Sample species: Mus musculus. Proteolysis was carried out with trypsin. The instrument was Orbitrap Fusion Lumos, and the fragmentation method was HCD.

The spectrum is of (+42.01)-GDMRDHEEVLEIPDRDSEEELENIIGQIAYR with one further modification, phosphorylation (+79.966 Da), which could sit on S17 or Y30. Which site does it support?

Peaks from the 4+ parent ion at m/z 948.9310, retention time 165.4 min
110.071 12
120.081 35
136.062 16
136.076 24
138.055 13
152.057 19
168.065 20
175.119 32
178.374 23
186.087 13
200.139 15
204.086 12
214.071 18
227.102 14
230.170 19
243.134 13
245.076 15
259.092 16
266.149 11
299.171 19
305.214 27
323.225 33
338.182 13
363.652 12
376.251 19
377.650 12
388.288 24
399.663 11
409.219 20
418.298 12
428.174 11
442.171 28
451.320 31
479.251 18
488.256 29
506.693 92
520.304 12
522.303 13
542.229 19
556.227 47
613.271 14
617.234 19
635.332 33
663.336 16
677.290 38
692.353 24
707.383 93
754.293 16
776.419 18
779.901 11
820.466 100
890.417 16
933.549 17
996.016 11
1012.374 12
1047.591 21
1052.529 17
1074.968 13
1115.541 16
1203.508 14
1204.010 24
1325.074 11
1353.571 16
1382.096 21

A fit to y6 at 707.383, y7 at 820.466 and y9 at 1047.591 is obtained with S17 and not with Y30. The site turns out to be S17: (+42.01)-GDMRDHEEVLEIPDRDS(+79.97)EEELENIIGQIAYR.

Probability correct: 99%
Fragment annotation: 175.119 y1; 338.182 y2; 409.219 y3; 522.303 y4; 707.383 y6; 820.466 y7; 933.549 y8; 1047.591 y9; 617.234 b5; 754.293 b6; 377.650 b6²⁺; 442.171 b7²⁺; 1012.374 b8; 506.693 b8²⁺; 556.227 b9²⁺; 1353.571 b11; 677.290 b11²⁺; 1203.508 b20-H3PO4²⁺; 186.087 GQ internal; 243.134 LE internal; 259.092 EE internal; 299.171 IGQ internal; 110.071 H immonium; 136.076 Y immonium; 1204.010 b20-H3PO4²⁺+i